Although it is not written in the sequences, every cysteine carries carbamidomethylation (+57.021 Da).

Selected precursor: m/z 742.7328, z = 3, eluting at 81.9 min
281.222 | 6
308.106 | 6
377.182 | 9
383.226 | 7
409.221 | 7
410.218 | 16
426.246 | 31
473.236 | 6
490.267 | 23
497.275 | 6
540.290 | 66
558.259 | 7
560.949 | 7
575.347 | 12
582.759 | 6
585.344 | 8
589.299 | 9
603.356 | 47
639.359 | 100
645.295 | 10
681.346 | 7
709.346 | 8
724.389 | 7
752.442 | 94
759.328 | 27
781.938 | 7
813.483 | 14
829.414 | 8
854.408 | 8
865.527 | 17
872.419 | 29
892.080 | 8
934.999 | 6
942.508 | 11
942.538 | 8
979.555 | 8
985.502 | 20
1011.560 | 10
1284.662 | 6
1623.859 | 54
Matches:
1. ITQFLPLESMSNLIVNPGPR, firm, 99%
Molecular formula: C100H164N26O29S | Theoretical neutral mass: 2225.1878 Da | Intensity explained: 72% | Backbone bonds with an ion: 11 of 19 | Protein: ABC-2 family transporter protein (SAMN05444388_102509, A0A1M5JGA5) | Location: 210-229 | Protein's organism: Flavobacterium johnsoniae | Precursor neutral mass: 2225.177 Da
Ion assignments:
377.182 → internal-TQF
409.221 → y4-NH3
426.246 → y4
473.236 → b4-NH3
490.267 → b4
540.290 → y5
558.259 → internal-PLESM
585.344 → b5-H2O
603.356 → b5
639.359 → y6
645.295 → internal-PLESMS
752.442 → y7
813.483 → b7
865.527 → y8
942.508 → y17²⁺
942.538 → b8
979.555 → y9
1011.560 → b9-H2O
1284.662 → y12
1623.859 → y15

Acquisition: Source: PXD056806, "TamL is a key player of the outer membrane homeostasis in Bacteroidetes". Source organism: Flavobacterium johnsoniae. The sample: medium: CYE medium. Digestion protease: trypsin. MS/MS acquired on timsTOF Pro.